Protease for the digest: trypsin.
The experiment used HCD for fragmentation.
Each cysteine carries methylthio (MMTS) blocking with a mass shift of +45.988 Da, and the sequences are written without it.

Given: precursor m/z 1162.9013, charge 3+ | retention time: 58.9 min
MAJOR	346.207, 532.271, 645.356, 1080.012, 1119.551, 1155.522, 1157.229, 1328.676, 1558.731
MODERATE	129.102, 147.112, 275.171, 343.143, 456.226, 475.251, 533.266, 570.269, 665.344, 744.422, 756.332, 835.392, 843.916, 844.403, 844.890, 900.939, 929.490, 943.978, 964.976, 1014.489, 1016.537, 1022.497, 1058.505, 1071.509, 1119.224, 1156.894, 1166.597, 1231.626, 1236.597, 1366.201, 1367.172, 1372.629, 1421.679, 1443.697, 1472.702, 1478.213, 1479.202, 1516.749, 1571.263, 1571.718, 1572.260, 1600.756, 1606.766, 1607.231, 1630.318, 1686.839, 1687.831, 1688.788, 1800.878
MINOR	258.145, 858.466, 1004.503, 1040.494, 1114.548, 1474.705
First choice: MPNLNADQRN[Deamidated]GFIQSLKDDPSQSANVLGEAQK
Reliability: strong, 95%
Alternatives: none
Formula: C146H236N44O53S
Theoretical neutral mass: 3485.6845 Da
Mass error: -0.7 ppm
Share of listed intensity explained: 80%
Backbone bonds with an ion: 24 of 31
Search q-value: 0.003
Stretches of unproven order: P2-N3, A6-D7, Q8-R9, G11-I13, S21-Q22, S23-A24
Annotation: 129.102 y1-H2O | 147.112 y1 | 258.145 y2-NH3 | 275.171 y2 | 343.143 b3 | 346.207 y3 | 456.226 b4 | 475.251 y4 | 532.271 y5 | 570.269 b5 | 645.356 y6 | 744.422 y7 | 756.332 b7 | 835.392 b15-H2O^2 | 843.916 y16^2 | 844.403 b15^2 | 858.466 y8 | 900.939 b16^2 | 943.978 y18^2 | 964.976 b17^2 | 1016.537 y10 | 1022.497 b18^2 | 1040.494 b9 | 1071.509 b19-NH3^2 | 1080.012 b19^2 | 1119.224 y31^3 | 1119.551 y31^3 13C | 1155.522 b10 | 1156.894 prec-H2O^3 | 1157.229 prec-NH3^3 | 1166.597 y22^2 | 1231.626 y12 | 1328.676 y13 | 1421.679 b26^2 | 1443.697 y14 | 1472.702 b13 | 1478.213 b27^2 | 1558.731 y15 | 1571.263 b29^2 | 1600.756 b14 | 1606.766 b30^2 | 1686.839 y16 | 1687.831 y16 13C | 1800.878 b16